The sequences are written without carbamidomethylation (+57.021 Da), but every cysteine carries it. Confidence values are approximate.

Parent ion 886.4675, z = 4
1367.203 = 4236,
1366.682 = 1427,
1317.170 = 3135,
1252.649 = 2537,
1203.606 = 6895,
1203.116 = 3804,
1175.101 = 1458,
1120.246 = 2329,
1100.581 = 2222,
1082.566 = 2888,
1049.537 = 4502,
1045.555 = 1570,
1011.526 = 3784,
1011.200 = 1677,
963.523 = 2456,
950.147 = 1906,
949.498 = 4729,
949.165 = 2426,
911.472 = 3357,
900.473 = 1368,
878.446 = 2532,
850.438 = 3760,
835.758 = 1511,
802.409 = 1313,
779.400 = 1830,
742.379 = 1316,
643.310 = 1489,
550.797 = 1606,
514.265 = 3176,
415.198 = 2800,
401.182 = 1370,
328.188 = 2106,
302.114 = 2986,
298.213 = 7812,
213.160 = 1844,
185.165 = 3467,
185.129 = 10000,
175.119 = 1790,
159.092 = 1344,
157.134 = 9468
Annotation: 175.119 y1 +R; 779.400 y6; 850.438 y7 +A; 963.523 y8 +L; 1100.581 y9 +H; 550.797 y9++; 1045.555 y17++; 1203.116 y20++ +GEE; 802.409 y20+++; 1252.649 y21++ +V; 1317.170 y22++ +E; 878.446 y22+++; 1366.682 y23++ +V; 911.472 y23+++; 949.165 y24+++ +L; 1011.200 y25+++ +W; 1049.537 y26+++ +D; 1082.566 y27+++ +V; 1120.246 y28+++ +L; 185.129 b2 +AI; 298.213 b3 +L; 157.134 a2; 185.165 int LV-CO; 213.160 int LV; 302.114 int DW; 328.188 int LVD; 401.182 int VDW; 415.198 int DWL; 514.265 int LVDW; 159.092 imm. W; 949.498 y24+++ 13C; 1011.526 y25+++ 13C
Sequences that fit:
* AILVDWLVEVGEEYKLQNETLHLAVNYIDR: 0.99
Calculated monoisotopic mass: 3541.8457 Da; Mass error: -1.4 ppm; Intensity explained: 83%; Taxon: Homo sapiens; Precursor neutral mass: 3541.841 Da; Order taken from the database: A1-I2, G11-E13, Y14-L21, V25-D29

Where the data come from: Origin (species): Homo sapiens. For digestion, trypsin was used. The spectra were recorded with HCD fragmentation.